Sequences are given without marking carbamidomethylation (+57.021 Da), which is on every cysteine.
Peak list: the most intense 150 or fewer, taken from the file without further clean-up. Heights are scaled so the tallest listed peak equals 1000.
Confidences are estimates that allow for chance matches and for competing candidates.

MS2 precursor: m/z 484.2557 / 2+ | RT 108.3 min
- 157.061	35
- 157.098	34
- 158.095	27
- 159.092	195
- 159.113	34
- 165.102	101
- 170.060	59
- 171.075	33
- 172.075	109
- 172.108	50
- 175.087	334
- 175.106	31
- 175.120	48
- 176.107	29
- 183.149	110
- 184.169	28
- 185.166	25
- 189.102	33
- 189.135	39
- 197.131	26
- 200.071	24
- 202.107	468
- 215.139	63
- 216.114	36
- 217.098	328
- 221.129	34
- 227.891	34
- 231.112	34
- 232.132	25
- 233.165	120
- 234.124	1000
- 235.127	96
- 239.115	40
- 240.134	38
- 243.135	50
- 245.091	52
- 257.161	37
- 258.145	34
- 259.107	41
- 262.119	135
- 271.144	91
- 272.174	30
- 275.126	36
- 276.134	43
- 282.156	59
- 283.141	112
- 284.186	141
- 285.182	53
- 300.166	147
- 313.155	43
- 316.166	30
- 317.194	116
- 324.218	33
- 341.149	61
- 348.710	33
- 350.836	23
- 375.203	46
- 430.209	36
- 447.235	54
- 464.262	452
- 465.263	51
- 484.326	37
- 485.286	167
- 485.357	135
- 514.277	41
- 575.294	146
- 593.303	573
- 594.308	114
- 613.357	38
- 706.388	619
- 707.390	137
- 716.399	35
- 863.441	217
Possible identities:
- NFLEFQR[Methyl]: 90%
Modifications: methylation on R7
Elemental formula: C45H66N12O12
Monoisotopic mass: 966.4923 Da
Precursor mass error: +4.7 ppm
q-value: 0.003
Protein match: Calcium uptake protein 1, mitochondrial (Micu1, Q8VCX5)
Taxon: Mus musculus
Observed mass: 966.497 Da
Stretches of unproven order: N1-F2
Matched peaks:
234.12 a2
706.39 y5
593.30 y4
464.26 y3
300.17 y2-NH3
575.29 y4-H2O
707.39 y5 M+1
262.12 b2
317.19 y2
594.31 y4 M+1
235.13 a2 M+1
215.14 LE-CO internal
447.24 y3-NH3
245.09 b2-NH3
465.26 y3 M+1
172.11 y1-NH3
243.14 LE internal
375.20 b3
276.13 FQ internal
189.14 y1

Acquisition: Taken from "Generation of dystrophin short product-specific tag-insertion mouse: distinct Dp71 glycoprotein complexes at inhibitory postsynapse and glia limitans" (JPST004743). Sampled organism(s): Mus musculus. Protein digestion was performed with trypsin. The instrument in this experiment was Q Exactive; ions were fragmented by HCD.